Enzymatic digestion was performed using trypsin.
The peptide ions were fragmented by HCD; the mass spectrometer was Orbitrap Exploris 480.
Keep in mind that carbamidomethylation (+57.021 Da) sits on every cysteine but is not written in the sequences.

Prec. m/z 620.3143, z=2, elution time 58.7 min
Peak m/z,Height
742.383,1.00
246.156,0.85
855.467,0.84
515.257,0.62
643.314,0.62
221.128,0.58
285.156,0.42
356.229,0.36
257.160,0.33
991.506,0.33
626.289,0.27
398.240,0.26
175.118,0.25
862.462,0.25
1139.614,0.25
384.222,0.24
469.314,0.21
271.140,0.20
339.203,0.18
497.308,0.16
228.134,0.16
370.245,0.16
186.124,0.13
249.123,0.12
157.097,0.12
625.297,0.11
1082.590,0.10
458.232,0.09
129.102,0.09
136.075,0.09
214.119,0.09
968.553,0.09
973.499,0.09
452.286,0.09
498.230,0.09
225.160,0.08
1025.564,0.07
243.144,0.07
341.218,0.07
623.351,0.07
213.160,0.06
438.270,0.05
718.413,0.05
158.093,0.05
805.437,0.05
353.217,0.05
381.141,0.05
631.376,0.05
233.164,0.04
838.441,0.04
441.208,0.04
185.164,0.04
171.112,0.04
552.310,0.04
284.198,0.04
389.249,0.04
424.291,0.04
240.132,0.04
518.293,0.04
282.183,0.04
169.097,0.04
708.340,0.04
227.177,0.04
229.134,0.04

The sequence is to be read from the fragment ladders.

Taking the precursor at m/z 620.3143 with its charge of 2+, we get a neutral mass of 1238.614 Da.

Reading the y ions from the C-terminus, with water plus a proton (19.018) as the start:
y1 175.118: +156.100 = R
y3 389.249: +214.131 = possibly L/I + T (order not shown)
y4 518.293: +129.044 = E
y5 631.376: +113.083 = L/I
y6 718.413: +87.037 = S
y7 805.437: +87.024 = S
y8 862.462: +57.025 = G
y9 991.506: +129.044 = E
From the last y ion to the whole peptide (MH+): 248.12 = possibly F + T (order not shown)

Result: <248.12>EGSSLE<214.131>R, incomplete where a mass is shown. Mass does not tell L from I, so L stands for either.

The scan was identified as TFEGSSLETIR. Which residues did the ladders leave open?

248.12 = TF (calculated 248.116)
214.131 = TI (calculated 214.132)
The peptide's calculated mass is 1238.614 Da.

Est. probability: 99%
Peak labels:
- 175.12: y1 +R
- 389.25: y3 +TI
- 518.29: y4 +E
- 631.38: y5 +L
- 718.41: y6 +S
- 805.44: y7 +S
- 862.46: y8 +G
- 991.51: y9 +E
- 249.12: b2 +TF
- 158.09: y1-NH3
- 973.50: y9-H2O
- 221.13: a2
Probable co-eluting peptide: VGGGLLVQGPDAR/2 at m/z 619.85, with b2 157.10, b3 214.12, y2 246.16, b4 271.14, b5 384.22, y4 458.23, b6 497.31, y5 515.26, y6 643.31, y7 742.38, y8 855.47, y9 968.55, y11 1082.59, y12 1139.61